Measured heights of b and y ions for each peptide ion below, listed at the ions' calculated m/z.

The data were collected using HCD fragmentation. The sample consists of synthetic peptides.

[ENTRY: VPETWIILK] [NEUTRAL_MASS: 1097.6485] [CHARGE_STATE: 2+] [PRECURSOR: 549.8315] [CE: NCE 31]
|m/z (Th)|rel. int.|annotation|
|:---|:---|:---|
|147.113|7|y1|
|197.128|6|b2|
|260.197|6|y2|
|326.171|2|b3|
|373.281|5|y3|
|486.365|2|y4|
|500.297|100|y8²⁺|
|672.444|4|y5|
|726.382|2|b6|
|773.492|13|y6|
|839.466|1|b7|
|902.535|16|y7|
|999.587|13|y8|

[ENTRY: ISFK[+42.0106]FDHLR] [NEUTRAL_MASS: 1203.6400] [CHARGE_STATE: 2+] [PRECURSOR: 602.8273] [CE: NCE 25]
|m/z (Th)|rel. int.|annotation|
|:---|:---|:---|
|175.119|10|y1|
|201.123|11|b2|
|288.203|7|y2|
|425.262|16|y3|
|429.235|11|y6²⁺|
|502.769|100|y7²⁺|
|518.297|10|b4|
|540.289|19|y4|
|546.285|95|y8²⁺|
|665.366|1|b5|
|687.357|46|y5|
|780.393|4|b6|
|857.463|25|y6|
|917.452|7|b7|
|1004.531|28|y7|
|1030.536|7|b8|
|1091.563|14|y8|

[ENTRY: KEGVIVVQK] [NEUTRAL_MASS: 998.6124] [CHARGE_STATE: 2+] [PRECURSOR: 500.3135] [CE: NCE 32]
|m/z (Th)|rel. int.|annotation|
|:---|:---|:---|
|147.113|92|y1|
|258.145|96|b2|
|275.171|48|y2|
|374.240|64|y3|
|473.308|32|y4|
|527.319|28|b5|
|586.392|24|y5|
|626.387|92|b6|
|725.456|68|b7|
|742.482|92|y7|
|853.514|36|b8|
|871.525|100|y8|

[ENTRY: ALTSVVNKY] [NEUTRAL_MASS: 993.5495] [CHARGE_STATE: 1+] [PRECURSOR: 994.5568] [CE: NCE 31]
|m/z (Th)|rel. int.|annotation|
|:---|:---|:---|
|185.128|55|b2|
|286.176|68|b3|
|310.176|72|y2|
|373.208|49|b4|
|424.219|100|y3|
|472.277|81|b5|
|523.287|81|y4|
|571.345|34|b6|
|622.356|17|y5|
|685.388|9|b7|
|709.388|15|y6|
|810.436|13|y7|
|813.483|9|b8|

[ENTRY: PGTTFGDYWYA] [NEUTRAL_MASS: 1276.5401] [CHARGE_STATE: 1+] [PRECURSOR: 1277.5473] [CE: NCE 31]
|m/z (Th)|rel. int.|annotation|
|:---|:---|:---|
|155.081|17|b2|
|256.129|36|b3|
|357.177|31|b4|
|504.245|17|b5|
|561.267|29|b6|
|676.294|100|b7|
|839.357|22|b8|
|1025.436|15|b9|

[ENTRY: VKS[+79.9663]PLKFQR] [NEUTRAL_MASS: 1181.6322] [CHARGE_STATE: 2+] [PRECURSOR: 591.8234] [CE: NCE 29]
|m/z (Th)|rel. int.|annotation|
|:---|:---|:---|
|175.119|8|y1|
|228.171|50|b2|
|303.178|4|y2|
|394.742|10|y6²⁺|
|395.169|9|b3|
|450.246|17|y3|
|478.242|16|y7²⁺|
|542.289|18|y8²⁺|
|578.341|13|y4|
|691.425|3|y5|
|733.401|4|b6|
|788.478|100|y6|
|955.476|12|y7|

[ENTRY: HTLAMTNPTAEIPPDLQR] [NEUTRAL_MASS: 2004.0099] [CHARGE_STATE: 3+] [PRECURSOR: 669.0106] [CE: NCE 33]
|m/z (Th)|rel. int.|annotation|
|:---|:---|:---|
|175.119|13|y1|
|239.114|5|b2|
|314.674|2|y5²⁺|
|363.201|20|y6²⁺|
|416.262|15|y3|
|423.235|7|b4|
|531.289|5|y4|
|554.276|8|b5|
|628.341|14|y5|
|655.323|4|b6|
|725.394|100|y6|
|769.366|25|b7|
|838.478|6|y7|
|967.521|9|y8|
|1038.558|10|y9|
|1167.546|13|b11|

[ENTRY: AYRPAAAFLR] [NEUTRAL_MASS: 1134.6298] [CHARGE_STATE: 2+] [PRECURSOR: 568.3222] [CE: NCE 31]
|m/z (Th)|rel. int.|annotation|
|:---|:---|:---|
|175.119|41|y1|
|235.108|13|b2|
|373.221|8|y7²⁺|
|391.209|38|b3|
|451.272|5|y8²⁺|
|532.804|2|y9²⁺|
|577.346|5|y5|
|630.336|3|b6|
|648.383|3|y6|
|701.373|17|b7|
|745.436|100|y7|
|848.441|31|b8|
|961.525|18|b9|

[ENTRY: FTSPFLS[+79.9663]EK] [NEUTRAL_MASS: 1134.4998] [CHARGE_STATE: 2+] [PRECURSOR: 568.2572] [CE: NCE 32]
|m/z (Th)|rel. int.|annotation|
|:---|:---|:---|
|147.113|44|y1|
|249.123|88|b2|
|276.155|16|y2|
|352.157|5|y5²⁺|
|400.683|40|y6²⁺|
|443.154|16|y3|
|444.199|17|y7²⁺|
|800.359|100|y6|
|887.391|63|y7|
|988.439|22|y8|

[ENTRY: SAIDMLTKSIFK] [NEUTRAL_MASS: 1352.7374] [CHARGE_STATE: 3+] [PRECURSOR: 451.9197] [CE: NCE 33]
|m/z (Th)|rel. int.|annotation|
|:---|:---|:---|
|147.113|43|y1|
|159.076|71|b2|
|272.160|2|b3|
|294.181|34|y2|
|311.700|3|y5²⁺|
|362.224|5|y6²⁺|
|387.187|3|b4|
|407.265|7|y3|
|418.766|21|y7²⁺|
|484.286|49|y8²⁺|
|494.297|32|y4|
|541.799|76|y9²⁺|
|598.341|43|y10²⁺|
|622.392|32|y5|
|633.860|12|y11²⁺|
|723.440|100|y6|
|836.524|67|y7|
|860.455|2|b8|
|967.565|33|y8|
|1082.591|48|y9|

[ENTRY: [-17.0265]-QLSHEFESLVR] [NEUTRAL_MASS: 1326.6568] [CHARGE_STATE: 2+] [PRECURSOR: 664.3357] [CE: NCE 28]
|m/z (Th)|rel. int.|annotation|
|:---|:---|:---|
|175.119|34|y1|
|225.123|2|b2|
|274.187|9|y2|
|312.155|2|b3|
|387.271|7|y3|
|449.214|62|b4|
|474.303|37|y4|
|508.762|82|y8²⁺|
|552.278|53|y9²⁺|
|578.257|73|b5|
|603.346|41|y5|
|608.820|1|y10²⁺|
|725.325|20|b6|
|750.414|100|y6|
|854.368|20|b7|
|879.457|92|y7|
|941.400|7|b8|
|1016.516|6|y8|
|1054.484|7|b9|
|1103.548|2|y9|
|1153.552|10|b10|